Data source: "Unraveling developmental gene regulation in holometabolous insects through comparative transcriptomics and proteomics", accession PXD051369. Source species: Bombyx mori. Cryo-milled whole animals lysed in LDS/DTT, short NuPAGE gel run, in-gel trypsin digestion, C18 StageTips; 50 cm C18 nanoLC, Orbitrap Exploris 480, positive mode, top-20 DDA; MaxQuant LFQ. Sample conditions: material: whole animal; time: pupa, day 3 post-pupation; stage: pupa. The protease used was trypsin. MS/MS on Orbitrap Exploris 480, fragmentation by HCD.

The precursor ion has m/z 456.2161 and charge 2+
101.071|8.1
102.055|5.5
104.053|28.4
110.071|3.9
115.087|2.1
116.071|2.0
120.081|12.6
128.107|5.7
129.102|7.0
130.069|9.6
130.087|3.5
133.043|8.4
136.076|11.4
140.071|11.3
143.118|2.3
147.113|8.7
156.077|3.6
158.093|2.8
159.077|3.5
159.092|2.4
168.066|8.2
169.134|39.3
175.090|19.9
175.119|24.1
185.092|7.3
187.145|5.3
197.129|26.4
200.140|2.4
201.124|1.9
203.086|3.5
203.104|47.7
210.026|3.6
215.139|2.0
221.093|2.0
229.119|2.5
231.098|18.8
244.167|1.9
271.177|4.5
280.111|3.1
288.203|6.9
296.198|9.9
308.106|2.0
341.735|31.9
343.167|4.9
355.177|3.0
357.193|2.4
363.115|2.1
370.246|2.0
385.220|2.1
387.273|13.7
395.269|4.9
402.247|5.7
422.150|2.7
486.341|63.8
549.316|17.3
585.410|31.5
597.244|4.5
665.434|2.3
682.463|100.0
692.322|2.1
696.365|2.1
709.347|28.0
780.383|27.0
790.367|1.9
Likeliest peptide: MAC(+57.02)FNIR
Assignment confidence: 0.99
Error: +2.5 ppm
Matched intensity: 27%
Bond coverage: 6 of 6
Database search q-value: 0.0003
Precursor neutral mass: 910.418 Da
Residues the ladder does not order: none
Identified fragments:
101.071|8.1 "unknown"
102.055|5.5 "unknown"
104.053|28.4 "imm. M"
110.071|3.9 "unknown"
115.087|2.1 "unknown"
116.071|2.0 "unknown"
120.081|12.6 "imm. F"
128.107|5.7 "unknown"
129.102|7.0 "unknown"
130.069|9.6 "unknown"
130.087|3.5 "unknown"
133.043|8.4 "imm. C(cam)"
136.076|11.4 "unknown"
140.071|11.3 "unknown"
143.118|2.3 "unknown"
147.113|8.7 "unknown"
156.077|3.6 "unknown"
158.093|2.8 "y(1)-17"
159.077|3.5 "unknown"
159.092|2.4 "unknown"
168.066|8.2 "unknown"
169.134|39.3 "unknown"
175.090|19.9 "a(2)"
175.119|24.1 "y(1)"
185.092|7.3 "unknown"
187.145|5.3 "unknown"
197.129|26.4 "unknown"
200.140|2.4 "unknown"
201.124|1.9 "unknown"
203.086|3.5 "b(2)"
203.104|47.7 "unknown"
210.026|3.6 "unknown"
215.139|2.0 "unknown"
221.093|2.0 "unknown"
229.119|2.5 "unknown"
231.098|18.8 "unknown"
244.167|1.9 "unknown"
271.177|4.5 "y(2)-17"
280.111|3.1 "unknown"
288.203|6.9 "y(2)"
296.198|9.9 "unknown"
308.106|2.0 "unknown"
341.735|31.9 "unknown"
343.167|4.9 "unknown"
355.177|3.0 "y(5)^2"
357.193|2.4 "unknown"
363.115|2.1 "b(3)"
370.246|2.0 "unknown"
385.220|2.1 "y(3)-17"
387.273|13.7 "unknown"
395.269|4.9 "unknown"
402.247|5.7 "y(3)"
422.150|2.7 "internal-C(+57.02)FN"
486.341|63.8 "unknown"
549.316|17.3 "y(4)"
585.410|31.5 "unknown"
597.244|4.5 "unknown"
665.434|2.3 "unknown"
682.463|100.0 "unknown"
692.322|2.1 "y(5)-17"
696.365|2.1 "unknown"
709.347|28.0 "y(5)"
780.383|27.0 "y(6)"
790.367|1.9 "unknown"